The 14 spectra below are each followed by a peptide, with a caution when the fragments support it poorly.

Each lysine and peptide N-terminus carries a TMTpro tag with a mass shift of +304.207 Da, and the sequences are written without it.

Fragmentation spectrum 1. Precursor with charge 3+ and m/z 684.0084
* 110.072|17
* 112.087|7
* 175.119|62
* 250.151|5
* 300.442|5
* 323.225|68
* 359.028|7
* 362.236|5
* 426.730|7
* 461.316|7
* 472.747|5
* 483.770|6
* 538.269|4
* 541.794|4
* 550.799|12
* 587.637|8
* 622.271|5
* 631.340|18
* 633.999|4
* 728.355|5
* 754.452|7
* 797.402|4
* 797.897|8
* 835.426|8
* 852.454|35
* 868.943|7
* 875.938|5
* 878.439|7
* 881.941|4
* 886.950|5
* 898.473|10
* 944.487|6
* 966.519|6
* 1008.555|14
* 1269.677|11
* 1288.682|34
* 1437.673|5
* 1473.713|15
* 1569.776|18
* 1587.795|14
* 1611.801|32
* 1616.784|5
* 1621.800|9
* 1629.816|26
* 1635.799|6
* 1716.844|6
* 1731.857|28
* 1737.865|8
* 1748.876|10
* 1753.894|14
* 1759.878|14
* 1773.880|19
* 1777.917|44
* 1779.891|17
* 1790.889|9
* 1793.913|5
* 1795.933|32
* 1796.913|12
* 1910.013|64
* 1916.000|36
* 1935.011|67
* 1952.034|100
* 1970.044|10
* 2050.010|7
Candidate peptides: unassigned

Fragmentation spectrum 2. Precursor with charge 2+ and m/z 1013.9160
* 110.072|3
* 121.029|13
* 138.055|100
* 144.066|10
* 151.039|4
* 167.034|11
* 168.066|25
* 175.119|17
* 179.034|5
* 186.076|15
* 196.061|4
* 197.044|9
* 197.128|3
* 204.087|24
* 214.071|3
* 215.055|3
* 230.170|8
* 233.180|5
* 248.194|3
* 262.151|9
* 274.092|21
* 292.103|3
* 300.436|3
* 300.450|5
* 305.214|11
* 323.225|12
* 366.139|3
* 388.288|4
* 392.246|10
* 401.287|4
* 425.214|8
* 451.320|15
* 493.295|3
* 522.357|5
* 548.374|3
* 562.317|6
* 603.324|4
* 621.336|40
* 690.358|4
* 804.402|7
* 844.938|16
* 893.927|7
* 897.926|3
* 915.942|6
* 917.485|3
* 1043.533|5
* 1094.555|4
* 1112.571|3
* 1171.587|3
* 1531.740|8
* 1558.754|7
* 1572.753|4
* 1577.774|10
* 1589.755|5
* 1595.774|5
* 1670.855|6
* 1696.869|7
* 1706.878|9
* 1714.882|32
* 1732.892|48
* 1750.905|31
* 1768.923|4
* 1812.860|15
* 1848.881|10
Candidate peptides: unidentified

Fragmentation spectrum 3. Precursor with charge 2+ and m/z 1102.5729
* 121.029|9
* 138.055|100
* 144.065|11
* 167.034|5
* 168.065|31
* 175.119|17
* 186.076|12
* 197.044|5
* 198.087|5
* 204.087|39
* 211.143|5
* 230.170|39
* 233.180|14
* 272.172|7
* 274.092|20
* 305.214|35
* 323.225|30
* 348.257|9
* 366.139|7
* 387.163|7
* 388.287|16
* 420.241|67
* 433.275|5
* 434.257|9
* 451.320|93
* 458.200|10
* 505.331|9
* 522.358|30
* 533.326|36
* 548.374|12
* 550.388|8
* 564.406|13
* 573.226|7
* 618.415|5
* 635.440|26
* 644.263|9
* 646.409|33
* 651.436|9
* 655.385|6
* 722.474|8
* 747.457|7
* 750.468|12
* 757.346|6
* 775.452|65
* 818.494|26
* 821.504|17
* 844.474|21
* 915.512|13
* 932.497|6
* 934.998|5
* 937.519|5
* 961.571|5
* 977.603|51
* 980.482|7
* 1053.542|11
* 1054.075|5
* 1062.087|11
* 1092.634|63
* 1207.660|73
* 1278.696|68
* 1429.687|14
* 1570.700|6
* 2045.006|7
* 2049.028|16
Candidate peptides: no reliable match

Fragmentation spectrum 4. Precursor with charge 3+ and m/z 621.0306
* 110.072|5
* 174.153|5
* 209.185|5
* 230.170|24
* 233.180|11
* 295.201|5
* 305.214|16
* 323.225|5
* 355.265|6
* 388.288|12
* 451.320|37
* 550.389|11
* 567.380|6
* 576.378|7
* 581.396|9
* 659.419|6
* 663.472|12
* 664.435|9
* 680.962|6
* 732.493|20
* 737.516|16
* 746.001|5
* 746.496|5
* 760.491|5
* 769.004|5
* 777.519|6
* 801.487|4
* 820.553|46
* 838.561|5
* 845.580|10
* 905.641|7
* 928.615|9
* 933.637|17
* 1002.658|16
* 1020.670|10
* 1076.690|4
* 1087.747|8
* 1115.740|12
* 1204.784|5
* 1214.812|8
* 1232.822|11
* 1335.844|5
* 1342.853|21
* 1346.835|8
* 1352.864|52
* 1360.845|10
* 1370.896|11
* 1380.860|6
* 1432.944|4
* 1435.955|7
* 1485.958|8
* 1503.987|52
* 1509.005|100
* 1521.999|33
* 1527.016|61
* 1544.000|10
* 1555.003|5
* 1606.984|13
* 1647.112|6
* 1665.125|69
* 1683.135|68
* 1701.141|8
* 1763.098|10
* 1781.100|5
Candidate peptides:
1. KT[Phospho]LS[Phospho]LVK, firm, 98%
Calculated mass: 1860.0708 Da
Identified fragments:
m/z 305.214: tag ion
m/z 451.320: y_1
m/z 550.389: y_2
m/z 663.472: y_3
m/z 732.493: y_4-H3PO4
m/z 737.516: b_1
m/z 820.553: b_2-H3PO4
m/z 845.580: y_5-H3PO4
m/z 933.637: b_3-H3PO4

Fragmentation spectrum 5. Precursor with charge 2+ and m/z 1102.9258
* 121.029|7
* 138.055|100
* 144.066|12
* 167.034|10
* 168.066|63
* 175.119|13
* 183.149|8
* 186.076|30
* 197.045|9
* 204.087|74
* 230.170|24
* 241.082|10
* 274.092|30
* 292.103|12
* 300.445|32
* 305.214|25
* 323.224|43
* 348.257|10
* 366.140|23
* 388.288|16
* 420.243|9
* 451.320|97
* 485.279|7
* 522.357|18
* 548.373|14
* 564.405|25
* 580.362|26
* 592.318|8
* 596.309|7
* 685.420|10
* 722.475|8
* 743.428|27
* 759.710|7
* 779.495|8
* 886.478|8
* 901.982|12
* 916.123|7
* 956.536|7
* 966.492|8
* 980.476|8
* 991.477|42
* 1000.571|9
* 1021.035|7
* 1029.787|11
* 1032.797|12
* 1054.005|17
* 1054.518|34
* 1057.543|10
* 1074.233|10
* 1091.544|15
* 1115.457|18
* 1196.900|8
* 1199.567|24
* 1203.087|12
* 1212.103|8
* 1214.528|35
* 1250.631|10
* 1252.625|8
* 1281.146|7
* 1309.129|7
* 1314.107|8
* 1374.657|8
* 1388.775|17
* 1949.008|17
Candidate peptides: no confident match

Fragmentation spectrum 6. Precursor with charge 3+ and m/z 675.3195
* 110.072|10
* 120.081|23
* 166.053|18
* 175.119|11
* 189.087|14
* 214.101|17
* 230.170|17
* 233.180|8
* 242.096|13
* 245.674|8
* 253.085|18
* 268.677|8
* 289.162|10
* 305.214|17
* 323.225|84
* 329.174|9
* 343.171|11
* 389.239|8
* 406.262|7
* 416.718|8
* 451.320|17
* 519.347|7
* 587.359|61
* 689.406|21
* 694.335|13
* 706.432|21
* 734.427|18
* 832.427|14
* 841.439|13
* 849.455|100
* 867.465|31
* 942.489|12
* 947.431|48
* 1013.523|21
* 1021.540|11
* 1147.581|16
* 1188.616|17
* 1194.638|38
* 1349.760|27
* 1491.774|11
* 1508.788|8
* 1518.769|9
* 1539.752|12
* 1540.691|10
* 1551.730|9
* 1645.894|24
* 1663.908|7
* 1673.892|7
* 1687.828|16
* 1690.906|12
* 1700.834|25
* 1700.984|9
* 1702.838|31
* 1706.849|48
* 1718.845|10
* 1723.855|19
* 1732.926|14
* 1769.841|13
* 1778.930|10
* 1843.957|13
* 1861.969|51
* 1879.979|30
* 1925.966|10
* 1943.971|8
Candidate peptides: none found

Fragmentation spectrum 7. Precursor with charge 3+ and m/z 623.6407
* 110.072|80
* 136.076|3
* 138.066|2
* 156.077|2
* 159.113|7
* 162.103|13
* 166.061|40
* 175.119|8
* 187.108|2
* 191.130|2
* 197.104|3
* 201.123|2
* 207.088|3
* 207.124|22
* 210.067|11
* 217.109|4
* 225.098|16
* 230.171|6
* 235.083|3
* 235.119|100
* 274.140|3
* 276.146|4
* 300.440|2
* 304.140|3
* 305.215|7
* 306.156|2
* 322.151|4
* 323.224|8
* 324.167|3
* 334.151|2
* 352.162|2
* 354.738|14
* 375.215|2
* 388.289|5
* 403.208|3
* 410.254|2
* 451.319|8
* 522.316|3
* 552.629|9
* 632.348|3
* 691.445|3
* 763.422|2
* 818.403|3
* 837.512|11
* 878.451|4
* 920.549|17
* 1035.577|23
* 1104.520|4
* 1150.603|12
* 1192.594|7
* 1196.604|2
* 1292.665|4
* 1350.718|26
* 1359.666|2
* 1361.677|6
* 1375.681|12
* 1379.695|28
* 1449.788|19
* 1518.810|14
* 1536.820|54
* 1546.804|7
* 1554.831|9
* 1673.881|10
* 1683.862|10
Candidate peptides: unknown

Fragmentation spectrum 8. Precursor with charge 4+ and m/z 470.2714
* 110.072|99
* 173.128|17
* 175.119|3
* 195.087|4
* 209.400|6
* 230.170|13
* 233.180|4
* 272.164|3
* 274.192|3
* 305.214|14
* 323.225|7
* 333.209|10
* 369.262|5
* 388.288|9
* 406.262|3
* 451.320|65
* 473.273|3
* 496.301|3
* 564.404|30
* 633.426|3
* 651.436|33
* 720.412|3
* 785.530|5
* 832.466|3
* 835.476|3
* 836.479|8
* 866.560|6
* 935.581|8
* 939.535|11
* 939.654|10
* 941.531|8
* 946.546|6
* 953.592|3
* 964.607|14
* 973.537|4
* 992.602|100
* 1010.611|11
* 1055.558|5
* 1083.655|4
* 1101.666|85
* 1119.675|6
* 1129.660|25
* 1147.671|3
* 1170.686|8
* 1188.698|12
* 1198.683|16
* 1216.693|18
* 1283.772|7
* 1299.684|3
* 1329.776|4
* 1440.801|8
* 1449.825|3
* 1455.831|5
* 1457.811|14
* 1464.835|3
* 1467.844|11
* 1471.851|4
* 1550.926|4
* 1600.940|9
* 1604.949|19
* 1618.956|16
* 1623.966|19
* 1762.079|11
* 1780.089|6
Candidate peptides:
1. KESGHS[Phospho]LK, tentative, 50%
2. KES[Phospho]GHSLK, tentative, 45%
Too few site-determining ions to place the modification firmly.
Identified fragments (first sequence):
m/z 110.072: Imm-H
m/z 195.087: int GH
m/z 274.192: y_2-NH3++
m/z 305.214: tag ion
m/z 369.262: b_1++
m/z 451.320: y_1
m/z 564.404: y_2
m/z 633.426: y_3-H3PO4
m/z 866.560: b_2
m/z 935.581: b_3-H2O
m/z 939.535: prec++
m/z 953.592: b_3
m/z 992.602: b_4-H2O
m/z 1010.611: b_4
m/z 1119.675: a_5
m/z 1129.660: b_5-H2O
m/z 1147.671: b_5
m/z 1216.693: b_6-H3PO4
m/z 1329.776: b_7-H3PO4

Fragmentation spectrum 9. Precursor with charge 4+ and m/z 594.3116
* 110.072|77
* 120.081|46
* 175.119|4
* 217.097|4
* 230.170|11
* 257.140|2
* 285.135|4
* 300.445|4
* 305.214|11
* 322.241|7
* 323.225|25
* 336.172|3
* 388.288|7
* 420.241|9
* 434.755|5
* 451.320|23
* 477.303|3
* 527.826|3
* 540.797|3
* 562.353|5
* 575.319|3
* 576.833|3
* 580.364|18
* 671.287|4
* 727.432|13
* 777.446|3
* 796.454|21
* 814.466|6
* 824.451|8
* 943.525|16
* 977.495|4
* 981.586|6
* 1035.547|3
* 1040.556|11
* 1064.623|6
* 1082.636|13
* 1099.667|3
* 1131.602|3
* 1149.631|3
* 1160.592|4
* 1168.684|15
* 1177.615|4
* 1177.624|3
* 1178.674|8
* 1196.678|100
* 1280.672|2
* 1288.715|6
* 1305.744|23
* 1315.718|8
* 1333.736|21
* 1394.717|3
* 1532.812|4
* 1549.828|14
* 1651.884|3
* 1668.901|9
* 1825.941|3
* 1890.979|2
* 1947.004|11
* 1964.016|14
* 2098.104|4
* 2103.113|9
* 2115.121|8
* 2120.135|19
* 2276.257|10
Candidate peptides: unknown

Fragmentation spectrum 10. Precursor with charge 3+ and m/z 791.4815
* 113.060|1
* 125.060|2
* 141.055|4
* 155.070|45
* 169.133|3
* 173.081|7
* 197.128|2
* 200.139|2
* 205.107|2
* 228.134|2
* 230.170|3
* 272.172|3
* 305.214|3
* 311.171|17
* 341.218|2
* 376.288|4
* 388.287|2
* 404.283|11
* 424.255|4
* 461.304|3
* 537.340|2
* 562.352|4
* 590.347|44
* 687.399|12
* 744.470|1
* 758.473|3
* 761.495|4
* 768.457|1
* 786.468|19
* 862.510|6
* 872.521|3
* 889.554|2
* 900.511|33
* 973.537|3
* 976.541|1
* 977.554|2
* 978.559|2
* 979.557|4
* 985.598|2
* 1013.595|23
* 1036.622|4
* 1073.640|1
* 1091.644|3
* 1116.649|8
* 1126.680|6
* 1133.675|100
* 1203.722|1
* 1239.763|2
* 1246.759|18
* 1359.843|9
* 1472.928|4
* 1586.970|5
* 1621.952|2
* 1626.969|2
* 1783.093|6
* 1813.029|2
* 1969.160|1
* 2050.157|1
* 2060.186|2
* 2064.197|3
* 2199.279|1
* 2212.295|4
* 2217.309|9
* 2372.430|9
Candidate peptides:
1. VGEPVNLLIPFQGKPR, good, 90%
Calculated mass: 2371.4237 Da
Identified fragments:
m/z 169.133: int PV-CO
m/z 197.128: int PV
m/z 200.139: int NL-CO
m/z 228.134: int NL
m/z 272.172: y_2
m/z 305.214: tag ion
m/z 311.171: int PVN
m/z 341.218: int NLL
m/z 376.288: a_1
m/z 404.283: b_1
m/z 424.255: int PVNL
m/z 461.304: b_2
m/z 537.340: int PVNLL
m/z 562.352: a_3
m/z 590.347: b_3
m/z 687.399: b_4
m/z 744.470: y_4-NH3
m/z 758.473: a_5
m/z 761.495: y_4
m/z 768.457: b_5-H2O
m/z 786.468: b_5
m/z 862.510: int PFQGK
m/z 872.521: y_5-NH3
m/z 889.554: y_5
m/z 900.511: b_6
m/z 985.598: a_7
m/z 1013.595: b_7
m/z 1036.622: y_6
m/z 1116.649: y_7-NH3
m/z 1126.680: b_8
m/z 1133.675: y_7
m/z 1239.763: b_9
m/z 1246.759: y_8
m/z 1359.843: y_9
m/z 1472.928: y_10
m/z 1586.970: y_11
m/z 1783.093: y_13
m/z 1969.160: y_15
m/z 2372.430: prec

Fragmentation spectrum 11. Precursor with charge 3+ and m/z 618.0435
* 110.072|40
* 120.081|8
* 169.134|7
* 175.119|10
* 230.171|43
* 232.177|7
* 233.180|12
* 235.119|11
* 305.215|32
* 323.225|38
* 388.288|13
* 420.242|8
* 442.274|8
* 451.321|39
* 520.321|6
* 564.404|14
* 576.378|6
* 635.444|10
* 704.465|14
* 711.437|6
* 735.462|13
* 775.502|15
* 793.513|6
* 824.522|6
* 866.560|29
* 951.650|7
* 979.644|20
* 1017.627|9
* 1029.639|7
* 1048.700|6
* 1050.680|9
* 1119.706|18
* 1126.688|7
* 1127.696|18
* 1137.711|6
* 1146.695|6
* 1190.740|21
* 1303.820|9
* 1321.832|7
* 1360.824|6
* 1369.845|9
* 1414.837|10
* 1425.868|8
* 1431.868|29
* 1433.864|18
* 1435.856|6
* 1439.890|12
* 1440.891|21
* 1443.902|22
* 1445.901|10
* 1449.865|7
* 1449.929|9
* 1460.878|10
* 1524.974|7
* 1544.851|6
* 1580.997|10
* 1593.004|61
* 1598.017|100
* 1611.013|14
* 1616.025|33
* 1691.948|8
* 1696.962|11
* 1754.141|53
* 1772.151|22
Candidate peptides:
1. KELAS[Phospho]ALK, firm, 98%
Calculated mass: 1851.1052 Da
Identified fragments:
m/z 305.215: tag ion
m/z 451.321: y_1
m/z 564.404: y_2
m/z 635.444: y_3
m/z 704.465: y_4-H3PO4
m/z 775.502: y_5-H3PO4
m/z 866.560: b_2
m/z 951.650: a_3
m/z 979.644: b_3
m/z 1017.627: y_7-H3PO4
m/z 1050.680: b_4
m/z 1119.706: b_5-H3PO4
m/z 1190.740: b_6-H3PO4
m/z 1303.820: b_7-H3PO4

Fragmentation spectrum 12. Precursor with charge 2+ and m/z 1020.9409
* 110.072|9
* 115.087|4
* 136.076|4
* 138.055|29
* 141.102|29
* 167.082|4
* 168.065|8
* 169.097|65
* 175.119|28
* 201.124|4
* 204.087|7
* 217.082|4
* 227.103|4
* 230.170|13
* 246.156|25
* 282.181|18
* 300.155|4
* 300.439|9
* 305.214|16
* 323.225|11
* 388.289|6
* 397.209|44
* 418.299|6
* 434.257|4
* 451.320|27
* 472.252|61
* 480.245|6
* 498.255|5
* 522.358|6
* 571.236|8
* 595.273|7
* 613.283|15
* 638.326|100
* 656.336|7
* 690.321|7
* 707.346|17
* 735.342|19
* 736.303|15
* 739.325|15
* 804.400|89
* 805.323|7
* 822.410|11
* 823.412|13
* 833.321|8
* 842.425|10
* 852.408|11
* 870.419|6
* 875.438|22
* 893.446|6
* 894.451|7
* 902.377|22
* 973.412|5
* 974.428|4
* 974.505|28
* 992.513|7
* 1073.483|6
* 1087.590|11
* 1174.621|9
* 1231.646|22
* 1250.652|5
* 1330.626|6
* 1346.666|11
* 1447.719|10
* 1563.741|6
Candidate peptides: unidentified

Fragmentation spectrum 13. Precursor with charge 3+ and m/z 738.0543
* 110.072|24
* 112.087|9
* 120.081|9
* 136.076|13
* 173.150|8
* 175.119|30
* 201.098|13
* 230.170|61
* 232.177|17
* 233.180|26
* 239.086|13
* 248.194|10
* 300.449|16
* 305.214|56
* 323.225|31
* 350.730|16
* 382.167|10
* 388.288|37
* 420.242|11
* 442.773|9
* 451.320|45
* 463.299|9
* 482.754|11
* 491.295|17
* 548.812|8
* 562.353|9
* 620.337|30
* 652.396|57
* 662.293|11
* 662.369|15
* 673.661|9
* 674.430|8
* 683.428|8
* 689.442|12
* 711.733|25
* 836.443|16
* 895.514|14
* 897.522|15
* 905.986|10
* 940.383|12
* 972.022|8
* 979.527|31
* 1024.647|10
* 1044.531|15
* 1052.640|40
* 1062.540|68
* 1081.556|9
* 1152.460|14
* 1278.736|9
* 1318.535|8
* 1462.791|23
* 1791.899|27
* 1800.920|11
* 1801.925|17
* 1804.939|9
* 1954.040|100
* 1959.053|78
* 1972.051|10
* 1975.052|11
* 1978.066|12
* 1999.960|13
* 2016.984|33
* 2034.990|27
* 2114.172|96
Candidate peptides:
1. WEKPES[Phospho]DGGSK, good, 85%
Calculated mass: 2211.1394 Da
Identified fragments:
m/z 305.214: tag ion
m/z 451.320: y_1
m/z 463.299: a_1
m/z 491.295: b_1
m/z 620.337: b_2
m/z 652.396: y_4
m/z 836.443: y_6-H3PO4
m/z 1024.647: a_3
m/z 1052.640: b_3
m/z 1062.540: y_8-H3PO4
m/z 1278.736: b_5
m/z 1462.791: b_7-H3PO4

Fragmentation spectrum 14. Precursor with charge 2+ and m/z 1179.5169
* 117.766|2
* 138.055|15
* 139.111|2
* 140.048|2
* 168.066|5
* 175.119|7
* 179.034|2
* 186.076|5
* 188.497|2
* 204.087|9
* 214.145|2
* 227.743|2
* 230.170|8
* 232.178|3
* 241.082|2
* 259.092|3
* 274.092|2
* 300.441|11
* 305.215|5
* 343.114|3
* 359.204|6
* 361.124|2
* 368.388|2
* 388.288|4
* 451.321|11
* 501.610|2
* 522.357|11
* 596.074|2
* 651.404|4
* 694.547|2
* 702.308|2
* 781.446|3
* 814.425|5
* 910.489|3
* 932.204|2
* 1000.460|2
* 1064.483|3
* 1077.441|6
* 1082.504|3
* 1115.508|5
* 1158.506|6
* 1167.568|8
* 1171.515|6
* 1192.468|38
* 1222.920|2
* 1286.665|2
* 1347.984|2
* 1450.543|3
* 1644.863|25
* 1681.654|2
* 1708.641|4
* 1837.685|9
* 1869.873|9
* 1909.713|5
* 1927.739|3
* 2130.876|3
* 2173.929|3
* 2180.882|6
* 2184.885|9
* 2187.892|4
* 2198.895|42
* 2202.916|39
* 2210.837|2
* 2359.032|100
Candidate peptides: no peptide assigned

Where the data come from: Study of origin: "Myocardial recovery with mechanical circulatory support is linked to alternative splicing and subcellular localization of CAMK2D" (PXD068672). Origin (species): Homo sapiens. SP3 digestion with Lys-C/trypsin, serial TiO2 then Fe-NTA phosphopeptide enrichment, TMTpro labelling, high-pH reversed-phase fractionation into 12 fractions, nanoLC C18 on Q Exactive HF-X, MS2 by HCD. Proteins were proteolysed with trypsin. Which instrument? Q Exactive HF-X. The peak lists were processed by MaxQuant, which moves fragments of known charge to their 1+ m/z.